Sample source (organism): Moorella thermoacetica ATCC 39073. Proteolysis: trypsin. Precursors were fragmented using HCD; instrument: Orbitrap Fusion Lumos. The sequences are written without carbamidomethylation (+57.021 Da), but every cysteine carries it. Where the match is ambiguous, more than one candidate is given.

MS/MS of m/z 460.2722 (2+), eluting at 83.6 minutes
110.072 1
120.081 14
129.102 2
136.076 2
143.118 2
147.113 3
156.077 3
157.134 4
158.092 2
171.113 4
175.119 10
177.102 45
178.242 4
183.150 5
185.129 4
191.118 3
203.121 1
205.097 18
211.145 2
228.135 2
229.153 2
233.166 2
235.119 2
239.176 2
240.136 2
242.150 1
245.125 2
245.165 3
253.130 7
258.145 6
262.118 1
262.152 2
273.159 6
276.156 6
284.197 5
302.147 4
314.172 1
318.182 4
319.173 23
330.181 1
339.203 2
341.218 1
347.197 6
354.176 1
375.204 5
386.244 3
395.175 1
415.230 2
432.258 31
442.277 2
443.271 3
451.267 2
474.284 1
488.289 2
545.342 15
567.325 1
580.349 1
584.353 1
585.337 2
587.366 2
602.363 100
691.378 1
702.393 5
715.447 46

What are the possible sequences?
GFLGLLGSR - very high, 99%

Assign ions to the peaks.
602.363 = y6 | 715.447 = y7 | 177.102 = a2 | 432.258 = y4 | 319.173 = y3 | 205.097 = b2 | 545.342 = y5 | 120.081 = immonium F | 175.119 = y1 | 258.145 = internal LGS | 375.204 = b4 | 284.197 = internal LGL | 318.182 = b3 | 302.147 = y3-NH3 | 171.113 = internal LG | 451.267 = prec-H2O++ | 415.230 = y4-NH3 | 585.337 = y6-NH3 | 158.092 = y1-NH3 | 245.125 = y2-NH3 | 143.118 = internal LG-CO | 262.152 = y2 | 488.289 = b5 | 240.136 = internal LGS-H2O | 584.353 = y6-H2O | 341.218 = internal GLLG

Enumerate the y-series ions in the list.
y1, y2, y3, y4, y5, y6 and y7.